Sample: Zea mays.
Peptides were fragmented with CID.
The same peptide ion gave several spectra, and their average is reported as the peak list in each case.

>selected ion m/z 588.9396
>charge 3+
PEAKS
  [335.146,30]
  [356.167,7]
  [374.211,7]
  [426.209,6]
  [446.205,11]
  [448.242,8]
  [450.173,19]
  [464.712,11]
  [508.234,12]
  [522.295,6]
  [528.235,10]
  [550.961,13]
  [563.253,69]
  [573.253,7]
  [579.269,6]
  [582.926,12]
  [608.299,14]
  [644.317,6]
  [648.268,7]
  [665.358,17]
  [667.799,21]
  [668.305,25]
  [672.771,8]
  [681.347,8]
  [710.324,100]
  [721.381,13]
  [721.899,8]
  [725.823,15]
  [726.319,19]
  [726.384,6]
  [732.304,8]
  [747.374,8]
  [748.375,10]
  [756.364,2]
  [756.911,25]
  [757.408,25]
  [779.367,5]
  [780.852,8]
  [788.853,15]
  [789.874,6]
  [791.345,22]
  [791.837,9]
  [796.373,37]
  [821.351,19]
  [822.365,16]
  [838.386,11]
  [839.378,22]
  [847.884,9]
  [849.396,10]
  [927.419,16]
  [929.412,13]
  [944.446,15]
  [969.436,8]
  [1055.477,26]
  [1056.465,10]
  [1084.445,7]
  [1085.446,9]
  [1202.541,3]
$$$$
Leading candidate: STLEHLDMQFLDC(+57.02)R
How sure: 99%
Lower-ranked matches: none
Modifications: carbamidomethylation on C13
Monoisotopic mass: 1763.7971 Da
Backbone bonds with an ion: 11 of 13
Order not shown by the fragments: H5-L6, C13-R14
Fragment assignments: 335.146 [y2]; 450.173 [y3]; 528.235 [b9^2]; 563.253 [y4]; 582.926 [parent-H2O^3]; 667.799 [y10^2]; 668.305 [y10^2+i]; 681.347 [b6]; 710.324 [y5]; 732.304 [y11^2]; 788.853 [y12^2]; 796.373 [b7]; 821.351 [y6-NH3]; 822.365 [y6-NH3+i]; 838.386 [y6]; 839.378 [y13^2]; 927.419 [b8]; 969.436 [y7]; 1055.477 [b9]; 1056.465 [b9+i]; 1084.445 [y8]; 1085.446 [y8+i]; 1202.541 [b10]